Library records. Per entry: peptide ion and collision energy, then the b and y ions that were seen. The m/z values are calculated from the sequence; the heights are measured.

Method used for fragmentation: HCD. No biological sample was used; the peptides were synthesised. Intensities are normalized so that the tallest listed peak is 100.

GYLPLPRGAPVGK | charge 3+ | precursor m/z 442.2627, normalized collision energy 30
(147.113;7) y1
(204.134;21) y2
(221.092;25) b2
(303.203;1) y3
(334.176;2) b3
(391.238;11) y8^2+
(400.255;4) y4
(447.780;6) y9^2+
(496.306;100) y10^2+
(528.314;1) y6
(552.848;24) y11^2+
(781.468;25) y8
(894.552;4) y9
(991.605;2) y10

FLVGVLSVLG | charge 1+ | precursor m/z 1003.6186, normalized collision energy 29
(189.123;7) y2
(261.160;96) b2
(360.228;25) b3
(417.250;92) b4
(516.318;100) b5
(629.402;53) b6
(716.434;48) b7
(815.503;21) b8

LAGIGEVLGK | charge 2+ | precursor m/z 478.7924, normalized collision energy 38
(147.113;62) y1
(185.128;99) b2
(204.134;68) y2
(242.150;85) b3
(317.218;100) y3
(416.287;44) y4
(545.329;8) y5
(602.351;97) y6
(715.435;10) y7
(772.456;83) y8
(843.493;42) y9

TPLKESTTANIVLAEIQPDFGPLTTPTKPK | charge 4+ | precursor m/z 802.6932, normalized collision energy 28
(147.113;2) y1
(199.108;4) b2
(244.166;16) y2
(312.192;4) b3
(429.732;2) b8^2+
(440.287;3) b4
(465.251;6) b9^2+
(491.800;3) y9^2+
(520.311;3) y10^2+
(522.272;78) b10^2+
(569.329;2) b5
(578.814;90) b11^2+
(593.845;6) y11^2+
(628.348;48) b12^2+
(651.695;3) y18^3+
(671.409;6) y6
(684.890;17) b13^2+
(699.885;68) y13^2+
(720.409;10) b14^2+
(757.409;3) b7
(763.914;25) y14^2+
(772.456;4) y7
(784.930;12) b15^2+
(820.456;31) y15^2+
(858.457;7) b8
(884.978;43) y16^2+
(920.496;100) y17^2+
(929.494;14) b9
(977.038;99) y18^2+
(982.593;6) y9
(1026.572;59) y19^2+
(1039.615;9) y10
(1043.537;37) b10
(1156.621;18) b11
(1186.683;5) y11
(1255.689;12) b12
(1398.763;34) y13

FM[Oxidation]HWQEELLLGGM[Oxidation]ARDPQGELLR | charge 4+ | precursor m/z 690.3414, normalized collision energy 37
(175.119;28) y1
(288.203;4) y2
(373.658;3) b5^2+
(401.287;14) y3
(432.170;17) b3
(438.179;8) b6^2+
(502.700;14) b7^2+
(510.268;2) y14^3+
(530.330;3) y4
(559.242;6) b8^2+
(577.817;13) y10^2+
(587.351;14) y5
(618.249;13) b4
(651.335;4) y11^2+
(679.846;15) y12^2+
(700.837;4) b11^2+
(708.357;100) y13^2+
(715.410;4) y6
(746.308;14) b5
(764.899;43) y14^2+
(812.462;82) y7
(821.441;17) y15^2+
(875.350;15) b6
(927.489;8) y8
(1004.393;36) b7
(1117.477;25) b8
(1230.561;6) b9

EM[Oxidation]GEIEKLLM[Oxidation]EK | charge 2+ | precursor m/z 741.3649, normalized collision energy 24
(147.113;32) y1
(276.155;24) y2
(277.085;50) b2
(423.191;38) y3
(463.149;45) b4
(536.275;55) y4
(576.233;24) b5
(603.326;25) y10^2+
(649.359;58) y5
(676.844;86) y11^2+
(705.276;33) b6
(777.454;60) y6
(906.496;85) y7
(946.455;24) b8
(1019.581;79) y8
(1059.539;32) b9
(1205.645;100) y10
(1335.617;17) b11

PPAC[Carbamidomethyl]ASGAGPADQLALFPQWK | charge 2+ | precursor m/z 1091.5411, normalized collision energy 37
(147.113;13) y1
(195.113;8) b2
(266.150;14) b3
(333.192;80) y2
(426.181;20) b4
(461.251;10) y3
(497.218;14) b5
(558.303;100) y4
(584.250;15) b6
(641.271;12) b7
(705.372;25) y5
(712.308;38) b8
(769.330;32) b9
(818.456;6) y6
(937.420;19) b11
(1052.447;36) b12
(1180.505;15) b13
(1364.626;10) b15

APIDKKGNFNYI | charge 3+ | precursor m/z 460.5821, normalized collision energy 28
(132.102;93) y1
(169.097;40) b2
(282.181;9) b3
(295.165;20) y2
(397.208;14) b4
(412.735;1) b8^2+
(486.269;10) b9^2+
(492.269;3) y8^2+
(525.303;2) b5
(543.291;100) b10^2+
(549.783;4) y9^2+
(606.325;10) y10^2+
(624.822;75) b11^2+
(653.398;1) b6
(654.851;12) y11^2+
(824.462;2) b8
(971.531;3) b9
(1085.574;3) b10

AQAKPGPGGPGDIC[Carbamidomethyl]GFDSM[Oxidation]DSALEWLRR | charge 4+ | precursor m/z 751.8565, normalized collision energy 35
(175.119;56) y1
(200.103;86) b2
(271.140;26) b3
(315.695;8) y4^2+
(331.220;3) y2
(436.759;3) y6^2+
(444.304;3) y3
(472.277;6) y7^2+
(496.288;3) b5
(515.793;100) y8^2+
(517.257;4) b12^2+
(553.309;9) b6
(573.307;12) y9^2+
(573.799;8) b13^2+
(630.383;19) y4
(646.824;4) y10^2+
(682.325;4) b15^2+
(690.340;46) y11^2+
(707.383;11) b8
(747.854;14) y12^2+
(764.405;28) b9
(818.039;3) y22^3+
(821.388;14) y13^2+
(849.899;43) y14^2+
(869.397;5) y24^3+
(918.479;4) b11
(929.914;32) y15^2+
(930.406;41) b19^2+
(943.547;4) y7
(986.456;12) y16^2+
(1030.579;19) y8
(1033.506;33) b12
(1043.970;6) y17^2+
(1072.480;9) y18^2+
(1121.007;3) y19^2+
(1145.606;3) y9
(1149.518;3) y20^2+
(1367.639;3) y25^2+
(1415.650;2) b27^2+

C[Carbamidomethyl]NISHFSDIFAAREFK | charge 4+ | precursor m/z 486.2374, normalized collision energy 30
(147.113;100) y1
(275.081;40) b2
(294.181;48) y2
(361.203;21) y6^2+
(388.165;8) b3
(434.737;75) y7^2+
(481.195;23) b8^2+
(489.917;38) y12^3+
(491.279;53) y8^2+
(518.928;58) y13^3+
(548.793;67) y9^2+
(556.623;24) y14^3+
(592.309;73) y10^2+
(612.256;12) b5
(650.362;27) y5
(665.843;67) y11^2+
(721.399;60) y6
(734.373;9) y12^2+
(777.889;22) y13^2+
(868.468;69) y7
(961.383;9) b8
(981.552;7) y8

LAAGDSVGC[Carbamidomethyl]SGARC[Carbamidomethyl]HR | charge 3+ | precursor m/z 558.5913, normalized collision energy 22
(185.128;29) b2
(256.166;2) b3
(428.214;2) b5
(530.730;14) y9^2+
(580.264;4) y10^2+
(623.780;14) y11^2+
(681.294;4) y12^2+
(681.798;3) b14^2+
(709.804;31) y13^2+
(745.323;100) y14^2+
(780.841;18) y15^2+

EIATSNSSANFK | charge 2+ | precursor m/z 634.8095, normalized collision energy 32
(147.113;10) y1
(243.134;43) b2
(294.181;15) y2
(314.171;11) b3
(384.188;1) y7^2+
(408.224;28) y3
(415.219;3) b4
(478.228;3) y9^2+
(479.261;22) y4
(566.293;23) y5
(653.325;44) y6
(767.368;52) y7
(854.400;91) y8
(955.448;65) y9
(1026.485;100) y10

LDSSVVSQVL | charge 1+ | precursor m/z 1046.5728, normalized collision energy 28
(132.102;6) y1
(231.170;6) y2
(316.150;15) b3
(359.229;7) y3
(403.182;13) b4
(446.261;9) y4
(502.251;100) b5
(545.329;18) y5
(601.319;61) b6
(688.351;21) b7
(816.410;67) b8
(915.478;66) b9